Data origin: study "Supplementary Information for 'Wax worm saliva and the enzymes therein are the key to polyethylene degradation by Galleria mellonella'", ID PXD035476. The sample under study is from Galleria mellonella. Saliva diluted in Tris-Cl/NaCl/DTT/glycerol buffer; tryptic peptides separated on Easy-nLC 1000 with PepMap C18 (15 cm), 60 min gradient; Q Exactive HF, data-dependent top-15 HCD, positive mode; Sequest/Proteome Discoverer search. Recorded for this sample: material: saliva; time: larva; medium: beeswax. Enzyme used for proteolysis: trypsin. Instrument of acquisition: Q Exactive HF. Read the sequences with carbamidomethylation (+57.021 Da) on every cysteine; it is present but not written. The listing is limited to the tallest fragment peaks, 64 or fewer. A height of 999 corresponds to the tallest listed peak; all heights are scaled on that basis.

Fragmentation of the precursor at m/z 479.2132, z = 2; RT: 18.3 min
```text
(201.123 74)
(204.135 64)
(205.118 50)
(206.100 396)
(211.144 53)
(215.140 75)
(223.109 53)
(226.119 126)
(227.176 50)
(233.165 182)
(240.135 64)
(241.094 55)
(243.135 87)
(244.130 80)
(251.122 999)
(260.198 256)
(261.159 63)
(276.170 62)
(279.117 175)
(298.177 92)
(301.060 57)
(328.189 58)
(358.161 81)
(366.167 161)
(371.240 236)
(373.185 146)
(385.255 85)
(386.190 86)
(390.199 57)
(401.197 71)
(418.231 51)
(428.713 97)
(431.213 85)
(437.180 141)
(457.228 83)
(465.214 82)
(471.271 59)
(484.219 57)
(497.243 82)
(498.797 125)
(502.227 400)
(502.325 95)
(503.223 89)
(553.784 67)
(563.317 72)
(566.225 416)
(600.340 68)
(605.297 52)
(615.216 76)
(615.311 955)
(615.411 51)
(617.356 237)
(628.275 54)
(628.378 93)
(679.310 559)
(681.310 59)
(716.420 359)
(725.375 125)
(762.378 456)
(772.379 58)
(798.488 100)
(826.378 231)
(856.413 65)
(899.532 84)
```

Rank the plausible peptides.
MFIEM(ox)DR, 0.99

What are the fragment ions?
a2 (251.12); y5-CH4SO (615.31); y5 (679.31); y6-CH4SO (762.38); y4 (566.23); y4-CH4SO (502.23); y6 (826.38); b2 (279.12); y3-CH4SO (373.19); y3 (437.18)